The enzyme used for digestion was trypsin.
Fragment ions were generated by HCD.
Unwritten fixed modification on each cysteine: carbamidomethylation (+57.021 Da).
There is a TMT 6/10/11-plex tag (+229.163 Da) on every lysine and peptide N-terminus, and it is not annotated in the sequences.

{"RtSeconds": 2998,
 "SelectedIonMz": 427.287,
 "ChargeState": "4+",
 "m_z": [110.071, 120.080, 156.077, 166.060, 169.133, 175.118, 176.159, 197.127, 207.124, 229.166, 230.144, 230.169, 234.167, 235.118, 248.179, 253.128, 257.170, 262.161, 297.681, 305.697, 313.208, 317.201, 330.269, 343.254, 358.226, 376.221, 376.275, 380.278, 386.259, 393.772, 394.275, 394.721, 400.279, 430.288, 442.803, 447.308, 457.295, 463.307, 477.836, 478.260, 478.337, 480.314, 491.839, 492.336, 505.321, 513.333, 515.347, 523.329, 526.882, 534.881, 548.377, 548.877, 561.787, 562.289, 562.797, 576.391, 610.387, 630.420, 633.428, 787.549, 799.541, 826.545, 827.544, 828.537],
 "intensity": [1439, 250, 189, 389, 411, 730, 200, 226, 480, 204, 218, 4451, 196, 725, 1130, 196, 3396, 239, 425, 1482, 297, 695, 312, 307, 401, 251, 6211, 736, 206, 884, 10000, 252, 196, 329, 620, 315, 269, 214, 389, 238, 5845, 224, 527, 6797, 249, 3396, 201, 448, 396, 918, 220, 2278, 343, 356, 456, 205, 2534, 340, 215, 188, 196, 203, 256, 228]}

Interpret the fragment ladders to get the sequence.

For precursor m/z 427.287 and charge 4+: neutral mass 1705.119 Da.

In the y series, reading runs from the C-terminus and begins at water plus a proton (19.018):
y1 376.275: +357.257 = K(+229.16)
y2 513.333: +137.058 = H
y3 610.387: +97.054 = P
From the end of the y ladder to the whole peptide (MH+): 1095.74 = an unread stretch

Stepping through the b ions from the N-terminus, beginning from a proton (1.007):
b1 317.201: +316.194 = S with the terminal +229.16
b2 430.288: +113.087 = L/I
b3 787.549: +357.261 = K(+229.16)

From b 787.549, y 610.387 and the neutral mass: 309.20 = an unread stretch

Reading, N- to C-terminus: SLK(309.20 Da)PHK (unresolved stretches are given as masses). I and L are not distinguished.

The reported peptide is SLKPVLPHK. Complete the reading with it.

PVL accounts for the 309.20 gap (calc. 309.205).
Calculated mass 1705.122 Da; observed 1705.119 Da.

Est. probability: 0.99
Explained peaks: 394.275 b3²⁺, 492.336 b5²⁺, 376.275 y1, 230.169 intact tag, 257.170 y2²⁺, 513.333 y2, 610.387 y3, 548.877 b6²⁺, 305.697 y3²⁺, 110.071 Imm-H, 235.118 int(PH), 317.201 b1, 442.803 b4²⁺, 207.124 int(PH-CO), 169.133 int(PV-CO), 630.420 y7-NH3²⁺, 430.288 b2, 197.127 int(PV), 787.549 b3